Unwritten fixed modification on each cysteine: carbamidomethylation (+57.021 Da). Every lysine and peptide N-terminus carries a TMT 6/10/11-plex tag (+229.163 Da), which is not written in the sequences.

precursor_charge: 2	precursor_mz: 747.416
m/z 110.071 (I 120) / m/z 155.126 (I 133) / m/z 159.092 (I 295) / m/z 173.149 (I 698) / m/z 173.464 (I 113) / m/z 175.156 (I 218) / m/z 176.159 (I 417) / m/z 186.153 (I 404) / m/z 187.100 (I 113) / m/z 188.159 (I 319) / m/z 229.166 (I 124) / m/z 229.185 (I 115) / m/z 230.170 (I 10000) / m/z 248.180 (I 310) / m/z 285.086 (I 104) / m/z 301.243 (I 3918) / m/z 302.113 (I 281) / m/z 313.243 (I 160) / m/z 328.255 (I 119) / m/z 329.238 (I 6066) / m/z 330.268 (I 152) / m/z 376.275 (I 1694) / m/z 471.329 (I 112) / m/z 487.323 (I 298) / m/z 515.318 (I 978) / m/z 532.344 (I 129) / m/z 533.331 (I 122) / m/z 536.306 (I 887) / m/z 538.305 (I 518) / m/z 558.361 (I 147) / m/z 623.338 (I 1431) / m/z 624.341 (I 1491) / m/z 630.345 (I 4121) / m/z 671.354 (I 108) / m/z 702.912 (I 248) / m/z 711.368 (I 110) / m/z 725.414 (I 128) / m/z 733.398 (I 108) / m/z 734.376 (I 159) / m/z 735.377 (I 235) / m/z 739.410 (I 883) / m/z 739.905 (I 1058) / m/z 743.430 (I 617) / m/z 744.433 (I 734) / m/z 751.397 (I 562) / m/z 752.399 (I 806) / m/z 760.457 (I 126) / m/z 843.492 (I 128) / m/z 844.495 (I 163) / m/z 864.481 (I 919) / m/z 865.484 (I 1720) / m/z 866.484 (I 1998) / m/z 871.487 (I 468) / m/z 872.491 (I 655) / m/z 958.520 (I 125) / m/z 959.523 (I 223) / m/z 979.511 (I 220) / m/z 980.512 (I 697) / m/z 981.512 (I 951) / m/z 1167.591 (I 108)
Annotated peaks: 376.275 -> y1 +K, 536.306 -> y2 +C, 623.338 -> y3 +S, 751.397 -> y4 +Q, 864.481 -> y5 +L, 979.511 -> y6 +D, 329.238 -> b1 +V, 515.318 -> b2 +W, 630.345 -> b3 +D, 743.430 -> b4 +L, 871.487 -> b5 +Q, 958.520 -> b6 +S, 734.376 -> y4-NH3, 725.414 -> b4-H2O, 301.243 -> a1, 487.323 -> a2, 843.492 -> a5, 302.113 -> internal WD, 159.092 -> W immonium, 230.170 -> intact tag
Sequence: VWDLQSCK
Match confidence: 0.90
Modified residues: only the fixed ones | Calculated monoisotopic mass: 1492.8114 Da | Intensity explained: 66% | Protein's organism: Chaetomium thermophilum | Order not fixed by the main ion series: none

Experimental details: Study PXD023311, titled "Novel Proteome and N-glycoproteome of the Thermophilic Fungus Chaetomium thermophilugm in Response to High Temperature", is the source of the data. Taxon: Thermochaetoides thermophila. Experimental condition: strain: CGMCC 3.17990; material: mycelium; medium: CCM medium; time: 3 days growth; temperature: 30, 50 and 55 °C mixed in one TMT set; fraction: 12. The peptides come from proteins digested with trypsin. MS instrument: Q Exactive Plus | fragmentation: HCD.